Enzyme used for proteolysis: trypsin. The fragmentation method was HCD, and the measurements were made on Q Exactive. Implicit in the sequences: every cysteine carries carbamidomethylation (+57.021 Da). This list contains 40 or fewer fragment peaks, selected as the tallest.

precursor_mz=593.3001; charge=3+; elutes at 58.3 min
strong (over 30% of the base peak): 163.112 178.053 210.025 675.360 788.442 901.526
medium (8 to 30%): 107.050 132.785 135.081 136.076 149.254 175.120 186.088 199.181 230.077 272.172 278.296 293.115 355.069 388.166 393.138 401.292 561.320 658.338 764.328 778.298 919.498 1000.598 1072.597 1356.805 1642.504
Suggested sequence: NDYEGQAVLINCLLR - low, 50% or NDYEGQAVIINCLLR - low, 50%
Precursor neutral mass: 1776.878 Da
Annotation, assuming the first:
- 136.076: immonium Y
- 175.120: y1
- 186.088: int GQ
- 230.077: b2
- 293.115: int YE
- 388.166: int INC
- 393.138: b3
- 401.292: y3
- 561.320: y4
- 658.338: y5-NH3
- 675.360: y5
- 778.298: b7
- 788.442: y6
- 901.526: y7
- 1000.598: y8